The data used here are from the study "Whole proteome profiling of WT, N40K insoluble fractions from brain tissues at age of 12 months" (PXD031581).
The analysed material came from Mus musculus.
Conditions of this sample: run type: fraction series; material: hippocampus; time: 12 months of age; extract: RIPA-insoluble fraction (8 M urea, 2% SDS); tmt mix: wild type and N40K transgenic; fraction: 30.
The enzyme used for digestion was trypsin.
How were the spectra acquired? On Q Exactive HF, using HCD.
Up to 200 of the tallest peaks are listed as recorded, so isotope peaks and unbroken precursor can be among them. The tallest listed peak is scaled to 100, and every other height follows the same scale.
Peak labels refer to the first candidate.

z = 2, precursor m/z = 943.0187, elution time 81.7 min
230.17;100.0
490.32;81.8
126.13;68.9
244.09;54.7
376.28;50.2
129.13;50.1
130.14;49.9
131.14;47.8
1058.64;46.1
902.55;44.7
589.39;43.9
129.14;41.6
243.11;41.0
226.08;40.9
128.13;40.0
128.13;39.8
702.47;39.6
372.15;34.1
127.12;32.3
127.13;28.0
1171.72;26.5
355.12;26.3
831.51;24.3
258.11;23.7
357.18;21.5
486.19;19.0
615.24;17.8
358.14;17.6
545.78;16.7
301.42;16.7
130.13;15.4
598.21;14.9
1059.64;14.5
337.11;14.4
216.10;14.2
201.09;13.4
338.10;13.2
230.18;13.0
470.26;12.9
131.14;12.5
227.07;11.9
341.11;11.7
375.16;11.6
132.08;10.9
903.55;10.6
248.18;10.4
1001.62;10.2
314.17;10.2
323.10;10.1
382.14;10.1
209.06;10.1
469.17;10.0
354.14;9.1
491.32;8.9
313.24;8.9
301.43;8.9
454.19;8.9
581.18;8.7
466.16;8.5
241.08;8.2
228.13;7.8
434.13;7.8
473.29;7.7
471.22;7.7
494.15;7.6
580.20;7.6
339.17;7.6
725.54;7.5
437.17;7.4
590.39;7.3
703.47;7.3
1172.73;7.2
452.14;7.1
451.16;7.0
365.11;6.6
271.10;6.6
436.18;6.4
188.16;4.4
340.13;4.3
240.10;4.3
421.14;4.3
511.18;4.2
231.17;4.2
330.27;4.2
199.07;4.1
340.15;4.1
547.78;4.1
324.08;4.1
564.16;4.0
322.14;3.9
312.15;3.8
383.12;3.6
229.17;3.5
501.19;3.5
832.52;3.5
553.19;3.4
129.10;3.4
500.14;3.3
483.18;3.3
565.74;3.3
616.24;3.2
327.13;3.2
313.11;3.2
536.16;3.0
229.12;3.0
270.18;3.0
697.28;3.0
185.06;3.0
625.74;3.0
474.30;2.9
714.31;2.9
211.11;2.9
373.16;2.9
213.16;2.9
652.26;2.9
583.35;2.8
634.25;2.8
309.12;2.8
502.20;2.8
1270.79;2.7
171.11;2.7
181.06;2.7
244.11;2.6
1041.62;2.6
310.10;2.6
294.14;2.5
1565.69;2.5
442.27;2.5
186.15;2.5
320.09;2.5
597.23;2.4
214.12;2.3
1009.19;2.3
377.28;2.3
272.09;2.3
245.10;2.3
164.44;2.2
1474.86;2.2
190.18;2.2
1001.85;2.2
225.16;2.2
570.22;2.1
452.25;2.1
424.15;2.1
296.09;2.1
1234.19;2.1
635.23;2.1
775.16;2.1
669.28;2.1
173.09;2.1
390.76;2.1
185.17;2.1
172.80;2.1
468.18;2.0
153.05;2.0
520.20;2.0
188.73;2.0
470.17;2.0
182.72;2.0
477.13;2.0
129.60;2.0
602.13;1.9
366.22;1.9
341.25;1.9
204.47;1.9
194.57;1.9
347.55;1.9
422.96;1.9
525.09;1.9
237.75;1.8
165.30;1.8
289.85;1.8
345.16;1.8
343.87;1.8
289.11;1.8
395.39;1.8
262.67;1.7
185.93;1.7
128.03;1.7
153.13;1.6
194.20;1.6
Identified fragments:
376.28,y1
490.32,y2
589.39,y3
702.47,y4
831.51,y5
902.55,y6
1001.62,y7
1058.64,y8
1171.72,y9
1270.79,y10
244.09,b2
358.14,b3
486.19,b4
615.24,b5
714.31,b6
473.29,y2-NH3
1041.62,y8-NH3
226.08,b2-H2O
227.07,b2-NH3
340.13,b3-H2O
341.11,b3-NH3
468.18,b4-H2O
469.17,b4-NH3
597.23,b5-H2O
598.21,b5-NH3
697.28,b6-NH3
216.10,a2
171.11,internal IG
173.09,internal AE-CO
185.17,internal VI-CO
201.09,internal AE
211.11,internal EV-H2O
213.16,internal VI
214.12,internal VN
228.13,internal GVA
229.12,internal EV
240.10,internal QE-H2O
243.11,internal NQ
258.11,internal QE
270.18,internal VIG
314.17,internal AEL
339.17,internal QEV-H2O
354.14,internal ENQ-H2O
357.18,internal QEV
372.15,internal ENQ
470.26,internal QEVI
471.22,internal NQEV
501.19,internal ENQE
230.17,cleaved tag
126.13,reporter ion
127.12,reporter ion
127.13,reporter ion
128.13,reporter ion
128.13,reporter ion
129.13,reporter ion
129.14,reporter ion
130.13,reporter ion
130.14,reporter ion
131.14,reporter ion
131.14,reporter ion
231.17,cleaved tag iso1
244.11,internal NQ iso1
245.10,b2 iso1
373.16,internal ENQ iso1
377.28,y1 iso1
470.17,b4-NH3 iso1
474.30,y2-NH3 iso1
491.32,y2 iso1
590.39,y3 iso1
616.24,b5 iso1
703.47,y4 iso1
832.52,y5 iso1
903.55,y6 iso1
1059.64,y8 iso1
1172.73,y9 iso1
Shortlist: {"NENQEVIGVAELVNK[+229.1629]": "99%"}
Chemical formula: C78[13C]4H138N21[15N]O28 | Theoretical neutral mass: 1884.0155 Da | Precursor error: +3.9 ppm | Bond coverage: 13 of 14 | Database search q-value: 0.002 | Precursor neutral mass: 1884.023 Da | Order taken from the database: N1-E2